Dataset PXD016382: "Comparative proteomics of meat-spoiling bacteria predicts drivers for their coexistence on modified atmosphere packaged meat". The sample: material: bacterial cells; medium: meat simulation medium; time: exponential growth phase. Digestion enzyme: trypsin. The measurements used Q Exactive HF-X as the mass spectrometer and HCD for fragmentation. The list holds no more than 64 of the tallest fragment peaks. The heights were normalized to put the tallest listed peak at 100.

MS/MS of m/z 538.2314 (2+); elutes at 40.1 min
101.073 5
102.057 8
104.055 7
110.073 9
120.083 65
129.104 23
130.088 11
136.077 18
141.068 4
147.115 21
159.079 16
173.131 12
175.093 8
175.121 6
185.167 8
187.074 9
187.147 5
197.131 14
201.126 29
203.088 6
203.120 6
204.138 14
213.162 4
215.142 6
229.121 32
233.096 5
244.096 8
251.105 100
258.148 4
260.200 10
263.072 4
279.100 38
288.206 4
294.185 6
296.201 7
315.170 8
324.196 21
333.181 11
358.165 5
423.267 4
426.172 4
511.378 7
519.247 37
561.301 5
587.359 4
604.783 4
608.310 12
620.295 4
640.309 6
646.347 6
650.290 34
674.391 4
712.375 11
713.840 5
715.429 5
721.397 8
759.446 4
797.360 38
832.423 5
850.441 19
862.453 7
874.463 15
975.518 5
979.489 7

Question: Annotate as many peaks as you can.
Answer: y1 +K (147.115), y2 +G (204.138), y3 +E (333.181), y5 +GE (519.247), y6 +M (650.290), y7 +F (797.360), b2 +DY (279.100), b3 +F (426.172), y1-H2O (129.104), y1-NH3 (130.088), y3-H2O (315.170), a2 (251.105), int. GE-CO (159.079), int. GE (187.074), immonium E (102.057), immonium M (104.055), immonium F (120.083), immonium Y (136.077)

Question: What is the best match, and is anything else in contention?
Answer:
#1 DYFMGEEGK, 99%

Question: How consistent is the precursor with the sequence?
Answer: theoretical_mz=538.2237; error=+14.3 ppm.

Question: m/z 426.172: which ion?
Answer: The identity of the m/z 426.172 peak is b3: the first 3 residues (DYF), charge 1+.

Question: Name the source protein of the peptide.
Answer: DNA repair exonuclease family protein YhaO (C122C_0296, A0ABM9V1I1, Leuconostoc gasicomitatum), residues 363 to 371 (other genes whose proteins hold it: 1).

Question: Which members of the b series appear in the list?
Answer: b2 and b3.